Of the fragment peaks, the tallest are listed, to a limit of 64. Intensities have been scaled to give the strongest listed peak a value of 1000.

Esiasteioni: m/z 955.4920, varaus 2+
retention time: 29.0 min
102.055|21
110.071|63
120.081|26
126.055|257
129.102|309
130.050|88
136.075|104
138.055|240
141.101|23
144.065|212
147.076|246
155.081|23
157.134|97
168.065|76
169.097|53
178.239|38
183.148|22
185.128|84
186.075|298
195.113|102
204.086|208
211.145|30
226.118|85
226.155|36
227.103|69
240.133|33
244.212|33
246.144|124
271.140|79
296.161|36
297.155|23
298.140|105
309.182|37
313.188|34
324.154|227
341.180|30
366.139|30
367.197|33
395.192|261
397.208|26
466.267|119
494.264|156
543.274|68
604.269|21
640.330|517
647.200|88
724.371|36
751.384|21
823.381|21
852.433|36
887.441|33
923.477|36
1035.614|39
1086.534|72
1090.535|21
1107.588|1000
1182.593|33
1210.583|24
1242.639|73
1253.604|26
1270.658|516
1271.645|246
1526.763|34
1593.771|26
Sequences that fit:
  AIAGAPIRGNADYPPEAVQ, 99%
Mods: none
Chemical formula: C84H132N24O27
Precursor error: +0.0 ppm
Observed mass: 1908.969 Da
Stretches of unproven order: A1-I2, A3-G4, P6-D12, P15-E16
Annotation: 102.06 imm E, 130.05 y1-NH3, 136.08 imm Y, 141.10 int AP-CO, 147.08 y1, 157.13 a2, 169.10 int AP, 183.15 int PI-CO, 185.13 b2, 195.11 int PP, 211.15 int PI, 226.12 int GAP, 227.10 int PE, 246.14 y2, 297.16 int AGAP, 298.14 int PEA, 313.19 b4, 324.15 int PPE, 395.19 int PPEA, 397.21 int PEAV, 494.26 int PPEAV, 543.27 y5, 640.33 y6, 724.37 b15-NH3++, 1107.59 b12, 1253.60 b13-NH3, 1270.66 b13, 1526.76 y14, 1593.77 b16

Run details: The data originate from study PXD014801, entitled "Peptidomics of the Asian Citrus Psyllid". organism=Diaphorina citri. Take into account that no protease digestion was applied to these peptides. The mass spectrometer used for acquisition was Orbitrap Fusion Lumos.